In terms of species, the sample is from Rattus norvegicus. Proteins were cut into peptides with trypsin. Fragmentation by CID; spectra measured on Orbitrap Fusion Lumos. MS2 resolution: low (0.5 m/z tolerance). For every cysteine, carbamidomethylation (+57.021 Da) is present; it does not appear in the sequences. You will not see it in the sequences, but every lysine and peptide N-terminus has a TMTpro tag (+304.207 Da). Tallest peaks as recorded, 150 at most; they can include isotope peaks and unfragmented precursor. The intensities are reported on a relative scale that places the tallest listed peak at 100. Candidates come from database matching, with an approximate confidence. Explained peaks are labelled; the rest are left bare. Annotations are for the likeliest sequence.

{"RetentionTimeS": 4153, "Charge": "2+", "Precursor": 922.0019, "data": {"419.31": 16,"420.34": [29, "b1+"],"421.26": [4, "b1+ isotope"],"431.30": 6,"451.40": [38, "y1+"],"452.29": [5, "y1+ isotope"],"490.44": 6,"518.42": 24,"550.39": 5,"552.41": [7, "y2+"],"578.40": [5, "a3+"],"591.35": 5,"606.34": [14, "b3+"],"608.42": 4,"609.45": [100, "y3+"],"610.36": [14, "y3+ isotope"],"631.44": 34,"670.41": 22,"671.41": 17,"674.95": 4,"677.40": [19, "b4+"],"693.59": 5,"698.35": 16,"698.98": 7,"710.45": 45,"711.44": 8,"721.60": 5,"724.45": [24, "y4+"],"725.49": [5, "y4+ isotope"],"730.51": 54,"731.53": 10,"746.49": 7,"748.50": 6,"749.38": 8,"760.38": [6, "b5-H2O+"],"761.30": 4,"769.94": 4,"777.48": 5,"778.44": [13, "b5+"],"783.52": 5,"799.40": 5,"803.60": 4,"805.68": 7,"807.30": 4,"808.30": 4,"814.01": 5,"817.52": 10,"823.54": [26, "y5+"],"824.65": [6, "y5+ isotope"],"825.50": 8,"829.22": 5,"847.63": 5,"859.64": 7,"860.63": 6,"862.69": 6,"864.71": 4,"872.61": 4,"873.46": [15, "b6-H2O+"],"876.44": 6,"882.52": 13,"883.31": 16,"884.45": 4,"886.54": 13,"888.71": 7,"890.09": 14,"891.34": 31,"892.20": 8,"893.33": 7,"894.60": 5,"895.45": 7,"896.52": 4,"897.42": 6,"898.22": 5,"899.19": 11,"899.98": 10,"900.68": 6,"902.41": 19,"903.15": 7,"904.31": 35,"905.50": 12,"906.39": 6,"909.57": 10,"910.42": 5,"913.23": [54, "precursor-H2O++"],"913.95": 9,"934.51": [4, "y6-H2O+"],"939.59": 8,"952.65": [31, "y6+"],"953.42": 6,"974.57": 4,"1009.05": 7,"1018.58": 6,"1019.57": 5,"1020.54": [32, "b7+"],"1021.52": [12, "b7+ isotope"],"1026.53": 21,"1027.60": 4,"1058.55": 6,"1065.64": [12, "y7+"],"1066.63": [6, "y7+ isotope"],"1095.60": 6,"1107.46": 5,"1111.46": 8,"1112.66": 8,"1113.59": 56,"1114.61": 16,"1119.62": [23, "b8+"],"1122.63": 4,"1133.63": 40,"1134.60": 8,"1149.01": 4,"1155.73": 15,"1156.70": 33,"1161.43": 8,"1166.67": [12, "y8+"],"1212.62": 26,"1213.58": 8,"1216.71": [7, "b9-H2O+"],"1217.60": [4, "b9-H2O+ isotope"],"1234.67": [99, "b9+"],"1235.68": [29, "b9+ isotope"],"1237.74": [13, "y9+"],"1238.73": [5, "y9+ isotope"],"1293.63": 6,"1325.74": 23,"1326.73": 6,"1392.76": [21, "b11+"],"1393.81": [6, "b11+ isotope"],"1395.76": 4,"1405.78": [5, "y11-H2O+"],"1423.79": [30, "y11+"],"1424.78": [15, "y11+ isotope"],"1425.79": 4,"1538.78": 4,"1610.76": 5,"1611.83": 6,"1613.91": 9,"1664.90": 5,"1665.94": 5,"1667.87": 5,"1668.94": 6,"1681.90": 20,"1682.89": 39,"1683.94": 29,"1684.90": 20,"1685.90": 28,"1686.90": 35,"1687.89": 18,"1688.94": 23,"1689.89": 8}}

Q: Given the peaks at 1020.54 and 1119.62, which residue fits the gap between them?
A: The residue matching the gap of 99.08 is valine (V), residue mass 99.07.

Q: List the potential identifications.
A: {"DGEATLEVDGTK": "confident"}

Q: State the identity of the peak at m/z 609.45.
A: m/z 609.45 represents y3+, namely the last 3 residues (GTK), charge 1+.

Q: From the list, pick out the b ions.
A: b1, b3, b4, b5, b7, b8, b9 and b11.

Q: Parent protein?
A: Growth arrest-specific protein 6 (Gas6, Q63772), residues 579 to 590.